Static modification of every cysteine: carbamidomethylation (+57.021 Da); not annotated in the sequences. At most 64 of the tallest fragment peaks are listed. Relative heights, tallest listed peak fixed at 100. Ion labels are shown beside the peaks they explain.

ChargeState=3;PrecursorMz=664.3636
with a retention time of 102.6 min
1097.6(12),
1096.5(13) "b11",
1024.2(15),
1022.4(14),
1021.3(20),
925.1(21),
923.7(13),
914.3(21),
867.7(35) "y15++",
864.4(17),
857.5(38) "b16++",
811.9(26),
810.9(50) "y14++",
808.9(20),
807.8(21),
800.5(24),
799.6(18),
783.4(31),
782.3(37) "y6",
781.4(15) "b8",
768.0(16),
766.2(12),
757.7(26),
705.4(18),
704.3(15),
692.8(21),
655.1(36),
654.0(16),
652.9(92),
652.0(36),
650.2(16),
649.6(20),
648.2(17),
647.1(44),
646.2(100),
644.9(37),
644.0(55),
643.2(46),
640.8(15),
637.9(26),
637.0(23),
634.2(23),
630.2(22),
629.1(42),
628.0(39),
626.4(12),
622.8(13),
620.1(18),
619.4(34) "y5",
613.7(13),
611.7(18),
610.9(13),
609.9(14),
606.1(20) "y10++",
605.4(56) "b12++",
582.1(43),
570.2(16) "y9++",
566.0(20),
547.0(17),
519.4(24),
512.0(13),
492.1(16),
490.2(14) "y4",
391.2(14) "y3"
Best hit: SGLLSPLIAEDIYEVIMK [very high, 99%]
Elemental formula: C91H151N19O28S
Theoretical neutral mass: 1990.0697 Da
Precursor error: -0.3 ppm
Matched intensity: 21%
Neutral mass: 1990.069 Da
Order not fixed by the main ion series: S1-L3, S5-I8, E10-D11, M17-K18

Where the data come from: Proteolytic enzyme: trypsin. How were the ions fragmented? By CID. Expect fragment mass errors of up to 0.5 m/z.